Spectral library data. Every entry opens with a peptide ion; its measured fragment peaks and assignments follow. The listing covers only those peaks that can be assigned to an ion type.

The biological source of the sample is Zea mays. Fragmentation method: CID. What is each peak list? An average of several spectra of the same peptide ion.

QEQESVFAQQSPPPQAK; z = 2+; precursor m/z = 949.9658
258.102,17 "b2";
498.174,37 "b4-NH3";
540.309,20 "y5";
585.204,26 "b5-NH3";
637.359,100 "y6";
684.277,24 "b6-NH3";
685.270,5 "b6-NH3 isotope";
724.388,32 "y7";
831.341,23 "b7-NH3";
852.441,21 "y8";
902.382,9 "b8-NH3";
963.481,10 "y9-NH3";
980.508,15 "y9";
1051.546,19 "y10";
1052.533,13 "y10 isotope";
1198.603,9 "y11"
Probability correct: 0.99

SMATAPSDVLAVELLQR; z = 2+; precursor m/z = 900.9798
373.145,34 "b4-H2O";
391.159,33 "b4";
416.257,16 "y3";
434.199,18 "a5";
444.181,100 "b5-H2O";
462.193,48 "b5";
529.333,14 "y4";
658.380,39 "y5";
670.371,79 "y12^2";
705.887,13 "y13^2";
757.448,28 "y6";
828.480,51 "y7";
891.957,12 "parent-H2O^2";
941.562,40 "y8";
973.457,12 "b10";
1155.662,12 "y10";
1339.742,52 "y12"
Probability correct: 0.99

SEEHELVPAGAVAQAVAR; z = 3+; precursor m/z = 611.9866
297.151,6 "int PAGA";
416.254,23 "y4";
461.219,7 "b8^2";
483.171,10 "b4";
505.782,8 "y11^2";
525.242,7 "b10^2";
527.284,6 "y5-NH3";
544.308,35 "y5";
560.759,12 "b11^2";
598.321,7 "y6-NH3";
615.347,100 "y6";
697.300,6 "a6";
714.415,32 "y7";
725.298,58 "b6";
785.447,10 "y8";
796.370,11 "a7";
824.367,80 "b7";
842.471,40 "y9";
913.505,18 "y10";
992.459,6 "b9";
1010.562,7 "y11";
1049.474,12 "b10";
1120.510,20 "b11"
Probability correct: 0.99